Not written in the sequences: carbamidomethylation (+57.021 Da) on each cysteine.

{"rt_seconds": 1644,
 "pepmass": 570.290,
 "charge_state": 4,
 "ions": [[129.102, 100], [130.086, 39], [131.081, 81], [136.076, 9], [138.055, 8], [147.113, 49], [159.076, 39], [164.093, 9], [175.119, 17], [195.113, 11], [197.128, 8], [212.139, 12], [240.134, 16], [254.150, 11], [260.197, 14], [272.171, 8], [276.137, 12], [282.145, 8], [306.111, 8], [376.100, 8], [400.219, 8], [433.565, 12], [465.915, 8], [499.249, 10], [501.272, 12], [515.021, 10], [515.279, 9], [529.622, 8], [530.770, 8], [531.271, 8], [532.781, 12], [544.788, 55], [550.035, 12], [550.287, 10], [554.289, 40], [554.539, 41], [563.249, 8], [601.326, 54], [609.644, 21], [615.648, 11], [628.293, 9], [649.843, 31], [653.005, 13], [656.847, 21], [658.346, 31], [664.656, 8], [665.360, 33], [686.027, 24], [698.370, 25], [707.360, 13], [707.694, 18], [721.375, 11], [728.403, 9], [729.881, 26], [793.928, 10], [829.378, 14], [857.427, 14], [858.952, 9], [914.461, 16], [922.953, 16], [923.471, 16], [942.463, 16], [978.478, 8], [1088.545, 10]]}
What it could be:
* SAM(ox)KEEKEQLSAERQEQIK	confident
Chemical formula: C93H160N28O36S | Theoretical neutral mass: 2277.1271 Da | Share of listed intensity explained: 64% | Cleavages seen: 12 of 18 | Protein: Structural maintenance of chromosomes protein 3 (SMC3, Q9UQE7) | Position in protein: 282-300 | Species: Homo sapiens | Residues whose order the peaks leave open: S1-A2, A12-Q17
Peaks accounted for:
  129.102 y1-H2O
  130.086 y1-NH3
  131.081 a2
  147.113 y1
  159.076 b2
  260.197 y2
  276.137 M(ox)K internal
  306.111 b3
  400.219 QLSA internal
  499.249 b5-CH4SO
  501.272 y8²⁺
  515.279 KEEK internal
  529.622 y13³⁺
  530.770 y17⁴⁺
  544.788 y9²⁺
  554.289 parent-CH4SO⁴⁺
  554.539 parent-CH4SO⁴⁺+i
  563.249 b5
  601.326 y10²⁺
  615.648 y15³⁺
  628.293 b6-CH4SO
  656.847 y11-NH3²⁺
  658.346 y16³⁺
  665.360 y11²⁺
  707.360 y17³⁺
  707.694 y17³⁺+i
  729.881 y12²⁺
  793.928 y13²⁺
  914.461 y15-NH3²⁺

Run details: The material is from Homo sapiens. The sample: clinical group: histologically normal; time: fetal; material: liver; extract: basic reversed-phase peptide fractionation; method: basic reversed-phase fractionation, LTQ Orbitrap Elite; fraction: 18. The peptide ions were fragmented by HCD.